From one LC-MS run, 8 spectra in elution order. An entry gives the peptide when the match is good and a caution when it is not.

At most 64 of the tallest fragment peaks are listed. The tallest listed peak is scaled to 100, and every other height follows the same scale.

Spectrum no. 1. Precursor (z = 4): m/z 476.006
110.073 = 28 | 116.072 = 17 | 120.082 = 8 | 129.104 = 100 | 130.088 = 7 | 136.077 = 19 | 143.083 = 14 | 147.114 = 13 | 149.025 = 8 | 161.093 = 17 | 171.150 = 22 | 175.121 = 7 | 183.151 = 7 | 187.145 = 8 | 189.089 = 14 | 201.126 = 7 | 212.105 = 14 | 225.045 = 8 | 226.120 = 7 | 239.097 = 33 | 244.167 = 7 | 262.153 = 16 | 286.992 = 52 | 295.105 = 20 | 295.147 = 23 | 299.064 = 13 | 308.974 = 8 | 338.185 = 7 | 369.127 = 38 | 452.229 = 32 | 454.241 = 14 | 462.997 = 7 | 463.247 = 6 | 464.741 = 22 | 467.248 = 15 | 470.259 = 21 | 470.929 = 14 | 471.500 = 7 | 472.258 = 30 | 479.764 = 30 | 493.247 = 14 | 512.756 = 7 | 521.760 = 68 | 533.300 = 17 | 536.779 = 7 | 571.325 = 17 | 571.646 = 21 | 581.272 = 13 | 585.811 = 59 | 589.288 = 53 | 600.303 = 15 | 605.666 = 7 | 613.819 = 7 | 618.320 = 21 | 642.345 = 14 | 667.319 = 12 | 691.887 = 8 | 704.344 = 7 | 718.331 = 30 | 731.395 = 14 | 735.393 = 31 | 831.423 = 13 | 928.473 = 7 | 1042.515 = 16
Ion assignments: Imm-H (110.073), Imm-Y (136.077), a2 (161.093), y1 (175.121), b2 (189.089), int GGP (212.105), y4^2 (295.147), y2 (338.185), y3 (452.229), y7^2 (464.741), precursor-H2O^4 (471.500), y8^2 (493.247), y9-H2O^2 (512.756), y9^2 (521.760), y14^3 (533.300), y15^3 (571.646), y10^2 (585.811), y4 (589.288), b6-H2O (600.303), b6 (618.320), y11^2 (642.345), y12^2 (691.887), y5 (718.331), b7 (731.395), y13^2 (735.393), y6 (831.423), y7 (928.473), y9 (1042.515)
Candidates:
1. STDKSVIKGGPLEHNYR, 99%
Backbone bonds with an ion: 15 of 16
Measured neutral mass: 1899.995 Da

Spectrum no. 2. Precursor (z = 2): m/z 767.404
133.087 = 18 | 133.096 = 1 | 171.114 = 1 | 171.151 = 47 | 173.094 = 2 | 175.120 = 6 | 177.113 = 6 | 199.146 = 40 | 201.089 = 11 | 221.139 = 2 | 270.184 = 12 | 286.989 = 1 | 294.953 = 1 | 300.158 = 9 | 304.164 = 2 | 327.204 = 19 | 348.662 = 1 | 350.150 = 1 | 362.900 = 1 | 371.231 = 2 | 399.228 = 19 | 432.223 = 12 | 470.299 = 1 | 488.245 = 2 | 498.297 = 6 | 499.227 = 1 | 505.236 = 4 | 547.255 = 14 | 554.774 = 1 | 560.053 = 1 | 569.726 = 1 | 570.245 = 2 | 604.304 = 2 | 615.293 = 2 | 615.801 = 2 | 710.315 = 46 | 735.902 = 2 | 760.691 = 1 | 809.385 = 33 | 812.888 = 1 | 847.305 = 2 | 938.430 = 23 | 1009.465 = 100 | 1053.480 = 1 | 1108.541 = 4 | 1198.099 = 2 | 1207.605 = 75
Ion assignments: int VA (171.114), int VV-CO (171.151), int AE-CO (173.094), y1 (175.120), int VV (199.146), int AE (201.089), int VVA (270.184), int VAE (300.158), y2 (304.164), int VVAE (399.228), y3 (432.223), y8^2 (505.236), y4 (547.255), y9^2 (554.774), y10^2 (604.304), y5 (710.315), y6 (809.385), y7 (938.430), y8 (1009.465), y9 (1108.541), y10 (1207.605)
Candidates:
1. [Acetyl]-RKVVAEVYDQER, 90%
Backbone bonds with an ion: 10 of 11
Measured neutral mass: 1532.793 Da

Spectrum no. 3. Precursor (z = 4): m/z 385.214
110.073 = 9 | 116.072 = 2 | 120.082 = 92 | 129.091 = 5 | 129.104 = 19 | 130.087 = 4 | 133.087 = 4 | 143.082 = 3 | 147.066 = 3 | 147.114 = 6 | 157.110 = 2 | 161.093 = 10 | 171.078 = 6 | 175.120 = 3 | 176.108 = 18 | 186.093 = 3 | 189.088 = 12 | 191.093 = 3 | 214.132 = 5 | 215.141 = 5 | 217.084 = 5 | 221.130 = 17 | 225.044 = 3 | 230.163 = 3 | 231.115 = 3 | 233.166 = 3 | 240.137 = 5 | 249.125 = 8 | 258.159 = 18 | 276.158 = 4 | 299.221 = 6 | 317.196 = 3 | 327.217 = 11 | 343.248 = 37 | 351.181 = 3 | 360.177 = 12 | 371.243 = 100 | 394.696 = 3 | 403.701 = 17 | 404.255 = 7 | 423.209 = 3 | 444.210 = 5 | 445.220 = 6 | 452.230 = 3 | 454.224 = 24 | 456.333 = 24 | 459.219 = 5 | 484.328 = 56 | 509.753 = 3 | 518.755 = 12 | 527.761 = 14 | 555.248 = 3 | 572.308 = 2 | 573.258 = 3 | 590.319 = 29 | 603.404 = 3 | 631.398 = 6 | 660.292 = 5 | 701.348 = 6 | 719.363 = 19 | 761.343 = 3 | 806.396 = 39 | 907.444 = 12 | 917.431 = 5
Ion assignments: Imm-F (120.082), y1-H2O (129.104), y1-NH3 (130.087), y1 (147.114), int TS-CO (161.093), int TS-H2O (171.078), int TS (189.088), int TL (215.141), int SE (217.084), int FT-CO (221.130), a2 (230.163), int FT-H2O (231.115), int FT (249.125), b2 (258.159), y2 (276.158), a3 (343.248), y6-H2O^2 (351.181), b3 (371.243), y7-H2O^2 (394.696), y7^2 (403.701), y3 (404.255), int EGEK (444.210), y8-H2O^2 (445.220), y8^2 (454.224), a4 (456.333), b4 (484.328), y9-H2O^2 (518.755), y9^2 (527.761), y5-H2O (572.308), y5 (590.319), a5 (603.404), b5 (631.398), y6-H2O (701.348), y6 (719.363), y7 (806.396), y8 (907.444)
Candidates:
1. RTLLFTSEGEKEK, 99%
Backbone bonds with an ion: 10 of 12
Measured neutral mass: 1536.827 Da

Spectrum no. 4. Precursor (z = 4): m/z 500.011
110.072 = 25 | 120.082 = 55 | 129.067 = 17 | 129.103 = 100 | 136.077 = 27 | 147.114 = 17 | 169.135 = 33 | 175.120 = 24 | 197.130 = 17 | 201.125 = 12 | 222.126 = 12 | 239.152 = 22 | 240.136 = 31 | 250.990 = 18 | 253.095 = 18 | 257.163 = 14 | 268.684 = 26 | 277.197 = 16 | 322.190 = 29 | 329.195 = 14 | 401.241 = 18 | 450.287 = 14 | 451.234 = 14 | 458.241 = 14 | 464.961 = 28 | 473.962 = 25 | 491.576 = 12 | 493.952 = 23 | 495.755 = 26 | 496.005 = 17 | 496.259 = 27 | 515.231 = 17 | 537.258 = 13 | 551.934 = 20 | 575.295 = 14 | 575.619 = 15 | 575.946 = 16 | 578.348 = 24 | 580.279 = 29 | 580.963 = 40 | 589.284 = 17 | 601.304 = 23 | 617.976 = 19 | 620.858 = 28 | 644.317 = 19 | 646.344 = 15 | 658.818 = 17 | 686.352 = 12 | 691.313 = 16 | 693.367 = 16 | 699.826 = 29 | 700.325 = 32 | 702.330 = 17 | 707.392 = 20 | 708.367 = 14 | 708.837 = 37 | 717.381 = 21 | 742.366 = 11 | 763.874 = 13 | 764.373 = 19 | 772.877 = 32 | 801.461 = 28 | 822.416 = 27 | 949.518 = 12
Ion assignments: Imm-H (110.072), Imm-F (120.082), b2^2 (129.103), y1 (175.120), y2 (322.190), y3 (451.234), precursor-NH3^4 (495.755), precursor-NH3^4 iso1 (496.005), precursor-NH3^4 iso2 (496.259), y8^2 (537.258), y4 (580.279), y5 (693.367), y11-H2O^2 (699.826), y11-H2O^2 iso1 (700.325)
Candidates:
1. KKQPVEVDHDQLEQ[Deamidated]FR, 99%
Backbone bonds with an ion: 7 of 15
Measured neutral mass: 1996.015 Da

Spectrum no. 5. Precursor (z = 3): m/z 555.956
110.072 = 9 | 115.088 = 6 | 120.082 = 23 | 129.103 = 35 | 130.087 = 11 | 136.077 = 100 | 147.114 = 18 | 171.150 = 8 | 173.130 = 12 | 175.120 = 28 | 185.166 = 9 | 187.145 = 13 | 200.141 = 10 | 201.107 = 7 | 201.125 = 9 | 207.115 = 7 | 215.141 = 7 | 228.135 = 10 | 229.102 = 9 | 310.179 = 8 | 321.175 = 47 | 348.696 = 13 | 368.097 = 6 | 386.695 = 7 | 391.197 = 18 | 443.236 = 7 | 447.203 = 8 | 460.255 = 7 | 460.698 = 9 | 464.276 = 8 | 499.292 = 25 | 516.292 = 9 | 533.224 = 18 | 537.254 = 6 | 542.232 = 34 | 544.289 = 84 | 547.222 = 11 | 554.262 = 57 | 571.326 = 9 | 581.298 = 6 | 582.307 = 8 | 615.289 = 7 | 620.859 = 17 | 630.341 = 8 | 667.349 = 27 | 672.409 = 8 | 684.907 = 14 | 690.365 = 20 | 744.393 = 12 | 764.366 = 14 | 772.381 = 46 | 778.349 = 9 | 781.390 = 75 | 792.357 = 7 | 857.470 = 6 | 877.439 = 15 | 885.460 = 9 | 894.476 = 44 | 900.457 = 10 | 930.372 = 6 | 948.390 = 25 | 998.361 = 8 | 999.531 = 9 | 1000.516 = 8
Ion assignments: b2^2 (129.103), Imm-Y (136.077), y1 (175.120), y3 (391.197), y4 (554.262), y5 (667.349), y6-NH3 (764.366), y6 (781.390), y7 (894.476), b9 (999.531)
Candidates:
1. KKTGQ[Deamidated]PMINLYTDR, 75%
2. KKTGQPMINLYTDR isolated at M+1, 15%
Deamidation and a 13C precursor both add about 1 Da.
Measured neutral mass: 1664.846 Da

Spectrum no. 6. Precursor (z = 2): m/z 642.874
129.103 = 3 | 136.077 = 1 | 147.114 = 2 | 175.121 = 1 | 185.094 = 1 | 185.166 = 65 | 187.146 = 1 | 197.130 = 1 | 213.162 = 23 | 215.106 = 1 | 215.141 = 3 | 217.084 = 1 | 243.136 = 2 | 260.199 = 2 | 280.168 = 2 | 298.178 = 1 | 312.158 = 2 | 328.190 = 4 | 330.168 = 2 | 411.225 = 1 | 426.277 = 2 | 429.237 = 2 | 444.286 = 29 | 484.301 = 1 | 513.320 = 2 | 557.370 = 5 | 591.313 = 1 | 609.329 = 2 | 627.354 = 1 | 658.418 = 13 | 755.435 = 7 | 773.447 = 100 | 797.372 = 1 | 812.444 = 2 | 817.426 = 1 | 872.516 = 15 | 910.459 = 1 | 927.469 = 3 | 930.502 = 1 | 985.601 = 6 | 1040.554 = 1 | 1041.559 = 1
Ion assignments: y1-H2O (129.103), y1 (147.114), int PS (185.094), int LV-CO (185.166), int TL-CO (187.146), int TL-H2O (197.130), int LV (213.162), int VD (215.106), int TL (215.141), int DT (217.084), y2 (260.199), int LPS-H2O (280.168), int LPS (298.178), int DTL-H2O (312.158), int LVD (328.190), int DTL (330.168), y4-H2O (426.277), int LVDT (429.237), y4 (444.286), y9-H2O^2 (484.301), y5 (557.370), b5 (627.354), y6 (658.418), y7-H2O (755.435), y7 (773.447), y8 (872.516), y9 (985.601)
Candidates:
1. [Carbamyl]-QKLVDTLPSIK, 90%
Backbone bonds with an ion: 8 of 10
Measured neutral mass: 1283.733 Da

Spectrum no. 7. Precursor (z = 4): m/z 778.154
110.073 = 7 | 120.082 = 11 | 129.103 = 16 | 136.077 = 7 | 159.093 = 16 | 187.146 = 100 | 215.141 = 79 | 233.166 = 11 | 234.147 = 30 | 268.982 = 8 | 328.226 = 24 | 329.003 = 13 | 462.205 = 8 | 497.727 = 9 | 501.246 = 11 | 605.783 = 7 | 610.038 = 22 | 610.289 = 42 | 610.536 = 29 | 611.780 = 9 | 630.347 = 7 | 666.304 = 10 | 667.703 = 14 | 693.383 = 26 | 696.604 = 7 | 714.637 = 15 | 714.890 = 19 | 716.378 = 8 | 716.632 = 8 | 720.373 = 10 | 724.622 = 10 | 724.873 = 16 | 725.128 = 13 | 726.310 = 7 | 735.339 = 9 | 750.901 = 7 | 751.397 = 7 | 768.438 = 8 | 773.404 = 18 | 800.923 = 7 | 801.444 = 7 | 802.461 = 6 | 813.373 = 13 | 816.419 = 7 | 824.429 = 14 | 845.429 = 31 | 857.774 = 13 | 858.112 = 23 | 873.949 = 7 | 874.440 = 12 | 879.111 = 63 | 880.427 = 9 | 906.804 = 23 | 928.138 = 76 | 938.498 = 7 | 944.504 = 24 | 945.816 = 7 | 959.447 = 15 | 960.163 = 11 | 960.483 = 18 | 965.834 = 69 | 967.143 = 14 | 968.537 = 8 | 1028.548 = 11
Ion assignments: Imm-F (120.082), a2 (187.146), b2 (215.141), b3 (328.226), y24^4 (724.622), y24^4 iso1 (724.873), y24^4 iso2 (725.128), y19^3 (773.404), y20^3 (816.419), y21^3 (845.429), y14^2 (873.949), y22^3 (879.111), y23^3 (928.138), b9-H2O (960.483), y24^3 (965.834), y8 (968.537)
Candidates:
1. TLLFTSEGEKEKRM[Oxidation]VDNFRPLQPLMN, 50%
2. TLLFTSEGEKEKRMVDNFRPLQPLM[Oxidation]N, 35%
These differ only in where the modification sits.
Measured neutral mass: 3108.587 Da

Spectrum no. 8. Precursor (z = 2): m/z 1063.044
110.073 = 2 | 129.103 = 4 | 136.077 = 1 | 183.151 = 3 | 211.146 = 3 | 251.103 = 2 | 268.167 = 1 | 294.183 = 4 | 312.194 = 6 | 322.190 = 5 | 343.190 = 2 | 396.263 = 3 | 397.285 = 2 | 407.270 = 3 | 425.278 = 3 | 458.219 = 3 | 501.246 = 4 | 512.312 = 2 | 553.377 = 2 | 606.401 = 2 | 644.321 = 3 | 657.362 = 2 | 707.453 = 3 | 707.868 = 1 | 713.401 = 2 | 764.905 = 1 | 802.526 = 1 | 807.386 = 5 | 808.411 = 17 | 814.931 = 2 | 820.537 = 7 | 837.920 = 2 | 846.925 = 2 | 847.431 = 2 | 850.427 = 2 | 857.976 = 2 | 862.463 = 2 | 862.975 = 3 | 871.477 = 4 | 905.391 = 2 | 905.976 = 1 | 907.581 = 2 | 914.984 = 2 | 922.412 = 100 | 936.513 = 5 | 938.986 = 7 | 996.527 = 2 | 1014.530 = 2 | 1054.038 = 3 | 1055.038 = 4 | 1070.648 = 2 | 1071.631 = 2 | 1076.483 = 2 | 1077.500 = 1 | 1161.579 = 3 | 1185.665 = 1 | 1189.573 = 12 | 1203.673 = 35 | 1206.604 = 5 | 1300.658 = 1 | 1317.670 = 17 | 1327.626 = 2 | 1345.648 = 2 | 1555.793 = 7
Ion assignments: Imm-Y (136.077), int PL-CO (183.151), int PL (211.146), int SY (251.103), int PGL (268.167), int PLT-H2O (294.183), int PLT (312.194), b2 (343.190), int PGLK (396.263), int PLTI (425.278), b3 (458.219), int PLTIS (512.312), int PGLKPL (606.401), b5 (644.321), b12^2 (707.868), b6 (807.386), y7 (808.411), b14^2 (814.931), b15-H2O^2 (862.463), b15^2 (871.477), b7-NH3 (905.391), b16^2 (914.984), b7 (922.412), y8 (936.513), b17^2 (996.527), precursor-H2O^2 (1054.038), b9 (1076.483), a10 (1161.579), y11-H2O (1185.665), b10 (1189.573), y11 (1203.673), b11 (1317.670)
Candidates:
1. WRDSVYDPGLKPLTISYD, 99%
Backbone bonds with an ion: 13 of 17
Measured neutral mass: 2124.073 Da

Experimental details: The sample is from Homo sapiens. Fragmentation method: HCD.